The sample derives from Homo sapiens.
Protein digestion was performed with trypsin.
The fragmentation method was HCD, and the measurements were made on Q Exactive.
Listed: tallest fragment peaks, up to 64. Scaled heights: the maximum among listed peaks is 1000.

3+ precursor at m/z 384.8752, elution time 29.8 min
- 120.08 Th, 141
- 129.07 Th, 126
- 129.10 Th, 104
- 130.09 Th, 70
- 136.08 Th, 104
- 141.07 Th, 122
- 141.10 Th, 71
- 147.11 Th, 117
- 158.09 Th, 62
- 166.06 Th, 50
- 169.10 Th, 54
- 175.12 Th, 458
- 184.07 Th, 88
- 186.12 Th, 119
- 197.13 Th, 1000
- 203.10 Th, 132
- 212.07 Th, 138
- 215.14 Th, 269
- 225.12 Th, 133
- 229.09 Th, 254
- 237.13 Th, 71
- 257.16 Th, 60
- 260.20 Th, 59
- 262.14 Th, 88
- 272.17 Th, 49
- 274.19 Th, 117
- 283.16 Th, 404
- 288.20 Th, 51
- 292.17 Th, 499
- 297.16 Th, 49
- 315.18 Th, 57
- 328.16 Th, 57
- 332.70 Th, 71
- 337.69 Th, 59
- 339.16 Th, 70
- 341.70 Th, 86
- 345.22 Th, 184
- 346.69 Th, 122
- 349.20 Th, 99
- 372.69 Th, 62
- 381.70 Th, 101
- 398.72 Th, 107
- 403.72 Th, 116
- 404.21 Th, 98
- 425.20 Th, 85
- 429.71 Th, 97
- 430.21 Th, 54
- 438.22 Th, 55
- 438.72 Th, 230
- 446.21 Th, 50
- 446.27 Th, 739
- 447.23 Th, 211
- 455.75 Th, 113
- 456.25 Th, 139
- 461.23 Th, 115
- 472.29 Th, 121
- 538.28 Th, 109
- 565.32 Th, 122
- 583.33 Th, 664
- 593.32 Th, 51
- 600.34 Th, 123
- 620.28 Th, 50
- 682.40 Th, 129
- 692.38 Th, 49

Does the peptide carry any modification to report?
No, nothing to report.

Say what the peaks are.
175.12 → y1 +R
274.19 → y2 +V
345.22 → y3 +A
446.27 → y4 +T
583.33 → y5 +H
292.17 → y5^2
682.40 → y6 +V
341.70 → y6^2
398.72 → y7^2 +N
455.75 → y8^2 +N
158.09 → y1-NH3
257.16 → y2-NH3
565.32 → y5-H2O
283.16 → y5-H2O^2
332.70 → y6-H2O^2
225.12 → b2-H2O
339.16 → b3-H2O
215.14 → a2
229.09 → int NN
237.13 → int VH
328.16 → int NNV

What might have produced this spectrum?
1) ELNNVHTAVR 99%

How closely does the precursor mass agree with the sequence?
We calculate m/z 384.8755, so the error is -0.8 ppm.

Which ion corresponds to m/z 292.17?
The annotation at m/z 292.17 is y5^2, which stands for the last 5 residues (HTAVR), charge 2+.